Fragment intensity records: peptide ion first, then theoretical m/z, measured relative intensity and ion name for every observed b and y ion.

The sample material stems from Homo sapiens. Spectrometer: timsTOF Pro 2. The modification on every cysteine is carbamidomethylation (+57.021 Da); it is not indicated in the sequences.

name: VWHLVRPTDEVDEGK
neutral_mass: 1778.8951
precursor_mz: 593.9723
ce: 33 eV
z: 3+
ms2:
- [286.155, 42, "b2"]
- [333.177, 15, "y3"]
- [423.214, 38, "b3"]
- [448.204, 29, "y4"]
- [536.298, 39, "b4"]
- [573.275, 57, "y10++"]
- [617.322, 42, "b10++"]
- [622.810, 67, "y11++"]
- [635.366, 32, "b5"]
- [676.315, 6, "y6"]
- [679.352, 60, "y12++"]
- [724.370, 47, "b12++"]
- [747.881, 100, "y13++"]
- [788.891, 62, "b13++"]
- [791.468, 14, "b6"]
- [840.921, 39, "y14++"]
- [989.442, 47, "y9"]
- [1145.543, 24, "y10"]
- [1357.696, 25, "y12"]

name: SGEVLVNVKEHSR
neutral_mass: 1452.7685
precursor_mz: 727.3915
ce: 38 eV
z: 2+
ms2:
- [274.103, 54, "b3"]
- [373.172, 45, "b4"]
- [399.210, 53, "y3"]
- [486.256, 56, "b5"]
- [528.253, 42, "y4"]
- [585.324, 53, "b6"]
- [656.347, 100, "y5"]
- [699.367, 37, "b7"]
- [755.416, 37, "y6"]
- [798.436, 51, "b8"]
- [869.459, 69, "y7"]
- [926.531, 41, "b9"]
- [968.527, 41, "y8"]
- [1055.573, 46, "b10"]
- [1081.611, 50, "y9"]
- [1192.632, 27, "b11"]

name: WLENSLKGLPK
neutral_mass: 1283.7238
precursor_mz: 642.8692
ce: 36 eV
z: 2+
ms2:
- [244.166, 100, "y2"]
- [414.271, 7, "y4"]
- [542.366, 31, "y5"]
- [655.450, 18, "y6"]
- [742.482, 21, "y7"]
- [856.525, 57, "y8"]
- [928.489, 91, "b8"]
- [985.568, 77, "y9"]
- [1041.573, 34, "b9"]
- [1098.652, 43, "y10"]
- [1138.625, 67, "b10"]

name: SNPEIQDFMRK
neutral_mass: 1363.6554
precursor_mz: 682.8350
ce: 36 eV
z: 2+
ms2:
- [299.135, 51, "b3"]
- [428.178, 8, "b4"]
- [434.254, 39, "y3"]
- [541.262, 41, "b5"]
- [581.323, 43, "y4"]
- [669.320, 45, "b6"]
- [696.350, 100, "y5"]
- [824.408, 71, "y6"]
- [937.492, 53, "y7"]
- [1066.535, 47, "y8"]
- [1163.588, 69, "y9"]

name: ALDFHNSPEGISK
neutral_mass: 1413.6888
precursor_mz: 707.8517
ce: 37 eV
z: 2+
ms2:
- [234.145, 97, "y2"]
- [300.155, 53, "b3"]
- [404.250, 100, "y4"]
- [584.283, 10, "b5"]
- [630.346, 76, "y6"]
- [698.326, 84, "b6"]
- [717.378, 79, "y7"]
- [785.358, 97, "b7"]
- [831.421, 55, "y8"]
- [882.410, 74, "b8"]
- [968.480, 71, "y9"]
- [1068.474, 56, "b10"]
- [1115.548, 43, "y10"]
- [1181.559, 27, "b11"]
- [1230.575, 59, "y11"]

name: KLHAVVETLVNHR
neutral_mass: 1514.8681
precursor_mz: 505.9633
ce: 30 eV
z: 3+
ms2:
- [263.148, 71, "y4++"]
- [312.178, 61, "y2"]
- [319.690, 43, "y5++"]
- [379.245, 61, "b3"]
- [426.221, 61, "y3"]
- [434.735, 28, "y7++"]
- [439.758, 31, "b8++"]
- [450.282, 23, "b4"]
- [525.289, 77, "y4"]
- [549.351, 9, "b5"]
- [569.322, 33, "y10++"]
- [637.852, 52, "y11++"]
- [638.373, 68, "y5"]
- [648.419, 51, "b6"]
- [739.421, 24, "y6"]
- [777.462, 28, "b7"]
- [868.464, 100, "y7"]
- [878.509, 25, "b8"]
- [967.532, 10, "y8"]
- [991.594, 24, "b9"]
- [1066.600, 28, "y9"]
- [1204.705, 24, "b11"]

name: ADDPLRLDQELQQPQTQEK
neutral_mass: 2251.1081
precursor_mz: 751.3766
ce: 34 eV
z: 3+
ms2:
- [276.155, 14, "y2"]
- [302.098, 21, "b3"]
- [365.690, 54, "y6++"]
- [399.151, 17, "b4"]
- [404.214, 28, "y3"]
- [429.719, 36, "y7++"]
- [448.727, 17, "b8++"]
- [493.749, 13, "y8++"]
- [505.262, 17, "y4"]
- [512.757, 21, "b9++"]
- [577.278, 29, "b10++"]
- [633.320, 26, "y5"]
- [633.820, 29, "b11++"]
- [668.336, 20, "b6"]
- [678.841, 15, "y11++"]
- [697.849, 24, "b12++"]
- [730.373, 100, "y6"]
- [736.355, 25, "y12++"]
- [761.878, 38, "b13++"]
- [781.420, 16, "b7"]
- [858.432, 20, "y7"]
- [874.434, 23, "b15++"]
- [896.447, 24, "b8"]
- [924.958, 34, "b16++"]
- [976.016, 29, "y16++"]
- [986.490, 34, "y8"]
- [1024.506, 19, "b9"]
- [1033.529, 17, "y17++"]
- [1099.574, 16, "y9"]
- [1153.548, 30, "b10"]
- [1228.617, 12, "y10"]
- [1266.632, 15, "b11"]
- [1394.691, 12, "b12"]
- [1522.750, 12, "b13"]

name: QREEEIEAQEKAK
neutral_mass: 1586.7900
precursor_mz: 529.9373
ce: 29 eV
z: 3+
ms2:
- [272.130, 59, "b4++"]
- [336.651, 56, "b5++"]
- [337.695, 49, "y6++"]
- [346.245, 37, "y3"]
- [402.217, 60, "y7++"]
- [414.210, 40, "b3"]
- [457.714, 42, "b7++"]
- [458.759, 14, "y8++"]
- [475.287, 71, "y4"]
- [493.233, 63, "b8++"]
- [523.280, 45, "y9++"]
- [603.346, 37, "y5"]
- [672.295, 100, "b5"]
- [674.383, 52, "y6"]
- [721.350, 31, "b12++"]
- [785.379, 34, "b6"]
- [803.426, 65, "y7"]
- [914.421, 24, "b7"]
- [916.510, 5, "y8"]
- [985.458, 40, "b8"]

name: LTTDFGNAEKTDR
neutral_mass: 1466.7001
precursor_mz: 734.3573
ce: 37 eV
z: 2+
ms2:
- [391.194, 83, "y3"]
- [431.214, 100, "b4"]
- [519.289, 44, "y4"]
- [578.282, 51, "b5"]
- [648.331, 47, "y5"]
- [719.368, 49, "y6"]
- [749.346, 42, "b7"]
- [820.384, 95, "b8"]
- [833.411, 27, "y7"]
- [890.433, 79, "y8"]
- [949.426, 49, "b9"]
- [1037.501, 66, "y9"]
- [1077.521, 34, "b10"]
- [1152.528, 63, "y10"]
- [1178.569, 18, "b11"]
- [1253.576, 53, "y11"]
- [1354.623, 51, "y12"]